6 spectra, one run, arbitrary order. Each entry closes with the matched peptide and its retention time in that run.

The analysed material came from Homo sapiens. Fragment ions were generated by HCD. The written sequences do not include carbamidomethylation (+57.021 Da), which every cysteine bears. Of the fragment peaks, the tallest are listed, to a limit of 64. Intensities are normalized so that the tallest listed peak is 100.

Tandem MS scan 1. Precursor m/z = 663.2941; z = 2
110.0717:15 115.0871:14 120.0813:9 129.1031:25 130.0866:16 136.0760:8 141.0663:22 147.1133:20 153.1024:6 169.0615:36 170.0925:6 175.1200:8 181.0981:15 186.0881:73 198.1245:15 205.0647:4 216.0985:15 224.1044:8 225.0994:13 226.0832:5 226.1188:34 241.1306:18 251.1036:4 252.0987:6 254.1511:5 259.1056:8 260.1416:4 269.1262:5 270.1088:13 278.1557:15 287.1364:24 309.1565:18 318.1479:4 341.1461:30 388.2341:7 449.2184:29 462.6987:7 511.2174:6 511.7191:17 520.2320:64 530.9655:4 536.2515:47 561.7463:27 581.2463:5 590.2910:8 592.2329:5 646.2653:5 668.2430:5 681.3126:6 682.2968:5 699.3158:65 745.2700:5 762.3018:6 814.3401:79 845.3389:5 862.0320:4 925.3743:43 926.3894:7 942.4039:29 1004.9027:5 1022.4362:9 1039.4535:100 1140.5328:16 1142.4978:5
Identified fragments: 129.1031 y1-H2O | 130.0866 y1-NH3 | 136.0760 Y immonium | 147.1133 y1 | 169.0615 b2-NH3 | 186.0881 b2 | 198.1245 PQ-CO internal | 216.0985 NT internal | 226.1188 PQ internal | 251.1036 YS internal | 259.1056 SGN internal | 260.1416 y2-H2O | 269.1262 b3-H2O | 270.1088 b3-NH3 | 278.1557 y2 | 287.1364 b3 | 341.1461 PQD internal | 449.2184 y4 | 462.6987 y8-H2O++ | 511.7191 y9-NH3++ | 520.2320 y9++ | 536.2515 y5 | 561.7463 y10-H2O++ | 699.3158 y6 | 814.3401 y7 | 925.3743 y8-NH3 | 942.4039 y8 | 1022.4362 y9-NH3 | 1039.4535 y9
Peptide call: ANTPQDYSGNMK
Posterior probability: 99%
Other possibilities: none found
Elution time: 35.7 minutes

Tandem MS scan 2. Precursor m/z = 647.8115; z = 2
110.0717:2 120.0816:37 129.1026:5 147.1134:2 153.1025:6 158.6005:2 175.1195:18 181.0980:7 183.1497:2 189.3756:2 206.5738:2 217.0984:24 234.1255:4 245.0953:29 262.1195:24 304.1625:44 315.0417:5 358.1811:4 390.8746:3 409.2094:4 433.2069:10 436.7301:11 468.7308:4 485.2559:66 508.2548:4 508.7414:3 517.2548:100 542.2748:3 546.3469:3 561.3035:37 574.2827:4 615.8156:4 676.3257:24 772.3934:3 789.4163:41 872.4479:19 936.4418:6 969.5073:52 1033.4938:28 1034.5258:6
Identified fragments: 120.0816 F immonium | 175.1195 y1 | 234.1255 a2 | 245.0953 b2-NH3 | 262.1195 b2 | 304.1625 y2 | 358.1811 PM[Oxidation]L internal | 433.2069 y3 | 436.7301 y7-CH4SO++ | 468.7308 y7++ | 485.2559 y8-CH4SO++ | 508.2548 y8-H2O++ | 508.7414 y8-NH3++ | 517.2548 y8++ | 542.2748 y9-CH4SO++ | 561.3035 y4 | 574.2827 y9++ | 615.8156 prec-CH4SO++ | 676.3257 y5 | 772.3934 y6-NH3 | 789.4163 y6 | 872.4479 y7-CH4SO | 936.4418 y7 | 969.5073 y8-CH4SO | 1033.4938 y8
Peptide call: FNPM[Oxidation]LDKEER
Posterior probability: 99%
Other possibilities: none found
Elution time: 29.4 minutes

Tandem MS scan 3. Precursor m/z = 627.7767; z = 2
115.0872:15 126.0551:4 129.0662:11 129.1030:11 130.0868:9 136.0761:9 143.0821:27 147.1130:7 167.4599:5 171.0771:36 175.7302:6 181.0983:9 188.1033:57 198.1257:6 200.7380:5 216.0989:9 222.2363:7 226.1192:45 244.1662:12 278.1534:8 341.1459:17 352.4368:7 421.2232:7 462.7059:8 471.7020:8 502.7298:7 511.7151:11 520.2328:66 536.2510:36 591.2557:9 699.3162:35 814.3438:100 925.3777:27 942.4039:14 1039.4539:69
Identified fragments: 129.1030 y1-H2O | 130.0868 y1-NH3 | 136.0761 Y immonium | 147.1130 y1 | 188.1033 a2 | 198.1257 PQ-CO internal | 216.0989 b2 | 226.1192 PQ internal | 278.1534 y2 | 341.1459 PQD internal | 471.7020 y8++ | 511.7151 y9-NH3++ | 520.2328 y9++ | 536.2510 y5 | 699.3162 y6 | 814.3438 y7 | 925.3777 y8-NH3 | 942.4039 y8 | 1039.4539 y9
Peptide call: NTPQDYSGNMK
Posterior probability: 99%
Other possibilities: none found
Elution time: 24.0 minutes

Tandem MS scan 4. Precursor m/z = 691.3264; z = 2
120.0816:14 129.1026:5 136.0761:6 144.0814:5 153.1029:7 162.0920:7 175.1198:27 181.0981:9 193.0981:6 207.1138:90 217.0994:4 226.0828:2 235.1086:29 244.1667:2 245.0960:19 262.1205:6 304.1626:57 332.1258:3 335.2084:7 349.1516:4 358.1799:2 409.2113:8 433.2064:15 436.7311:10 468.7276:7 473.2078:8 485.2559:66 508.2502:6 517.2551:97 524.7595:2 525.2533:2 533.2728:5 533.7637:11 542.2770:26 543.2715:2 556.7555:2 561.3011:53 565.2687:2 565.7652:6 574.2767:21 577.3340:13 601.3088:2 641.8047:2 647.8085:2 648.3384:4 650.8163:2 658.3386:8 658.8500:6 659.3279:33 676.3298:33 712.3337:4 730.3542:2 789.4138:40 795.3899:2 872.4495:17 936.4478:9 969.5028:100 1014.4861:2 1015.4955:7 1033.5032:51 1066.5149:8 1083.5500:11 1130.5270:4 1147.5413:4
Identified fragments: 120.0816 F immonium | 175.1198 y1 | 207.1138 a2 | 217.0994 b2-H2O | 235.1086 b2 | 245.0960 PM[Oxidation] internal | 262.1205 FN internal | 304.1626 y2 | 332.1258 b3-NH3 | 349.1516 b3 | 358.1799 PM[Oxidation]L internal | 433.2064 y3 | 436.7311 y7-CH4SO++ | 468.7276 y7++ | 473.2078 PM[Oxidation]LD internal | 485.2559 y8-CH4SO++ | 508.2502 y8-H2O++ | 517.2551 y8++ | 542.2770 y9-CH4SO++ | 561.3011 y4 | 565.2687 y9-H2O++ | 565.7652 y9-NH3++ | 574.2767 y9++ | 647.8085 y10++ | 659.3279 prec-CH4SO++ | 676.3298 y5 | 789.4138 y6 | 872.4495 y7-CH4SO | 936.4478 y7 | 969.5028 y8-CH4SO | 1014.4861 b9-CH4SO | 1015.4955 y8-H2O | 1033.5032 y8 | 1083.5500 y9-CH4SO | 1130.5270 y9-NH3 | 1147.5413 y9
Peptide call: SFNPM[Oxidation]LDKEER
Posterior probability: 99%
Other possibilities: none found
Elution time: 29.4 minutes

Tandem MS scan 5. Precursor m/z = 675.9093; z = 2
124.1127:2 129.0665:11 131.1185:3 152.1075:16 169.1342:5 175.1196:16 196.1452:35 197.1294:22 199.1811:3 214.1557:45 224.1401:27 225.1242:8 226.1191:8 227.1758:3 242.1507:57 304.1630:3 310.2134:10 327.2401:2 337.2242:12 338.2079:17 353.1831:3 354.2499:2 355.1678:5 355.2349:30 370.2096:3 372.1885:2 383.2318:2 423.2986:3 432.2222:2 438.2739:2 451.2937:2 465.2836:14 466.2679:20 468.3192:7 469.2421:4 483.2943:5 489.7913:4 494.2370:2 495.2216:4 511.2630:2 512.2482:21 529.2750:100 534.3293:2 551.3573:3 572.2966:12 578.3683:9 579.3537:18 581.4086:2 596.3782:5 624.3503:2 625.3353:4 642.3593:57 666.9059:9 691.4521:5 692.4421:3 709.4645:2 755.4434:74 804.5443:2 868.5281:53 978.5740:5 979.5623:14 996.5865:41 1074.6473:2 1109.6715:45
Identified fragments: 175.1196 y1 | 199.1811 II-CO internal | 214.1557 a2 | 224.1401 b2-H2O | 225.1242 b2-NH3 | 226.1191 PQ internal | 227.1758 II internal | 242.1507 b2 | 304.1630 y2 | 327.2401 a3 | 337.2242 b3-H2O | 338.2079 b3-NH3 | 355.2349 b3 | 432.2222 y3 | 465.2836 b4-H2O | 466.2679 b4-NH3 | 468.3192 IIQL internal | 483.2943 b4 | 489.7913 y8-H2O++ | 511.2630 y4-H2O | 512.2482 y4-NH3 | 529.2750 y4 | 578.3683 b5-H2O | 579.3537 b5-NH3 | 596.3782 b5 | 624.3503 y5-H2O | 625.3353 y5-NH3 | 642.3593 y5 | 666.9059 prec-H2O++ | 691.4521 b6-H2O | 692.4421 b6-NH3 | 709.4645 b6 | 755.4434 y6 | 804.5443 b7-H2O | 868.5281 y7 | 978.5740 y8-H2O | 979.5623 y8-NH3 | 996.5865 y8 | 1109.6715 y9
Peptide call: QIIQLIIPQER
Posterior probability: 99%
Other possibilities: none found
Elution time: 61.4 minutes

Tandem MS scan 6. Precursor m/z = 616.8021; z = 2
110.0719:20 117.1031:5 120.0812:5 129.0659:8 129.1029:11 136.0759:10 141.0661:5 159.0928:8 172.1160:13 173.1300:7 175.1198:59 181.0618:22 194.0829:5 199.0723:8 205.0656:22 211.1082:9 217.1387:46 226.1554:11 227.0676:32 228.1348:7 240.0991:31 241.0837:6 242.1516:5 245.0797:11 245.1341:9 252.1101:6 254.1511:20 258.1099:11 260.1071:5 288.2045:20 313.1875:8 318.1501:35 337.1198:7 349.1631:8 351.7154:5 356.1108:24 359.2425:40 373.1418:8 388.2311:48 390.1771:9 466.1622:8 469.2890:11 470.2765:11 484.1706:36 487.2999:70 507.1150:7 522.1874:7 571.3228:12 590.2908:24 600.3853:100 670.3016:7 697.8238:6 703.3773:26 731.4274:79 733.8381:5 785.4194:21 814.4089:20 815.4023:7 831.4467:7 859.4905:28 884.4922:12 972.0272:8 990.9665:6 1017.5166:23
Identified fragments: 175.1198 y1 | 217.1387 ML-CO internal | 227.0676 b2-H2O | 240.0991 EQ-H2O internal | 242.1516 LQ internal | 245.0797 b2 | 245.1341 ML internal | 258.1099 EQ internal | 260.1071 QM internal | 288.2045 y2 | 313.1875 LQA internal | 356.1108 b3-H2O | 359.2425 y3 | 469.2890 y4-H2O | 470.2765 y4-NH3 | 484.1706 b4-H2O | 487.2999 y4 | 600.3853 y5 | 731.4274 y6 | 859.4905 y7
Peptide call: EDEQMLQAIR
Posterior probability: 99%
Other possibilities: none found
Probably co-isolated: M[Oxidation]GLPNHYWQLSDVNR/3 at m/z 615.96, with 205.0656 b2 | 318.1501 b3 | 388.2311 y3 | 590.2908 y5 | 703.3773 y6 | 1017.5166 y8
Elution time: 56.5 minutes